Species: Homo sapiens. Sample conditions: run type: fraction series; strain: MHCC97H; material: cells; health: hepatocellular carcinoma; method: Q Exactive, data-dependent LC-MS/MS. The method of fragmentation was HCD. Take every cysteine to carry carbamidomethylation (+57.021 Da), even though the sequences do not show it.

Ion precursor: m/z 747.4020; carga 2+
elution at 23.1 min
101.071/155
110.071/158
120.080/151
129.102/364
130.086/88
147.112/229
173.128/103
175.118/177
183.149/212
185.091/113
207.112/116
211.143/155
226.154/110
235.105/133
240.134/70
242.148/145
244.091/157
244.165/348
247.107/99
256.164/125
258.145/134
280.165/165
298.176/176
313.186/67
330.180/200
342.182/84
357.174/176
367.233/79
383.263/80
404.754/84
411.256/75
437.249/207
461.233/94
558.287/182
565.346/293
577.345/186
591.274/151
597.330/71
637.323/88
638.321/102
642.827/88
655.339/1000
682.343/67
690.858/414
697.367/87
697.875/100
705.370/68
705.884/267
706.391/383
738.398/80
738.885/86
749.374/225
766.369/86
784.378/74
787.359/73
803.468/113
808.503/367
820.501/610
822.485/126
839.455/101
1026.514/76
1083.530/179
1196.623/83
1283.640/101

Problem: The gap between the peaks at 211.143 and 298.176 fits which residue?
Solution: Gap: 87.033 | Match: serine (S) | Residue mass: 87.032

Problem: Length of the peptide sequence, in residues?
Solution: 14 amino acid residues.

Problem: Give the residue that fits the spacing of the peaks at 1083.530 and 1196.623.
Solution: The gap is 113.093, which matches leucine or isoleucine (L/I), residue mass 113.084.

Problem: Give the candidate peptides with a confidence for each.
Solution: LPSLGNKEPPGQEK
Match confidence: secure, 99%

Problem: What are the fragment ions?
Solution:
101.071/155 [immonium Q]
110.071/158 [unassigned]
120.080/151 [unassigned]
129.102/364 [y1-H2O]
130.086/88 [y1-NH3]
147.112/229 [y1]
173.128/103 [unassigned]
175.118/177 [unassigned]
183.149/212 [a2]
185.091/113 [unassigned]
207.112/116 [unassigned]
211.143/155 [b2]
226.154/110 [unassigned]
235.105/133 [unassigned]
240.134/70 [unassigned]
242.148/145 [unassigned]
244.091/157 [unassigned]
244.165/348 [unassigned]
247.107/99 [unassigned]
256.164/125 [unassigned]
258.145/134 [y2-H2O]
280.165/165 [b3-H2O]
298.176/176 [b3]
313.186/67 [unassigned]
330.180/200 [unassigned]
342.182/84 [unassigned]
357.174/176 [unassigned]
367.233/79 [unassigned]
383.263/80 [a4]
404.754/84 [unassigned]
411.256/75 [b4]
437.249/207 [unassigned]
461.233/94 [y4]
558.287/182 [y5]
565.346/293 [unassigned]
577.345/186 [unassigned]
591.274/151 [unassigned]
597.330/71 [internal-PSLGNK]
637.323/88 [y6-H2O]
638.321/102 [y6-NH3]
642.827/88 [unassigned]
655.339/1000 [y6]
682.343/67 [y13-NH3++]
690.858/414 [y13++]
697.367/87 [unassigned]
697.875/100 [unassigned]
705.370/68 [unassigned]
705.884/267 [unassigned]
706.391/383 [unassigned]
738.398/80 [p-H2O++]
738.885/86 [p-NH3++]
749.374/225 [unassigned]
766.369/86 [y7-H2O]
784.378/74 [y7]
787.359/73 [unassigned]
803.468/113 [unassigned]
808.503/367 [unassigned]
820.501/610 [unassigned]
822.485/126 [unassigned]
839.455/101 [b8]
1026.514/76 [y9]
1083.530/179 [y10]
1196.623/83 [y11]
1283.640/101 [y12]

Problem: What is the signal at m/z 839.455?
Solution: m/z: 839.455 | Ion: b8 | Description: the first 8 residues (LPSLGNKE), charge 1+

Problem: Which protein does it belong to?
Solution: Cystine/glutamate transporter (SLC7A11, Q9UPY5), residues 24 to 37.

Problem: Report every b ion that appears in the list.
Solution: b2, b3, b4 and b8.

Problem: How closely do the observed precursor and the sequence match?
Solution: The calculated m/z equals 747.4016; accordingly, the error equals +0.6 ppm.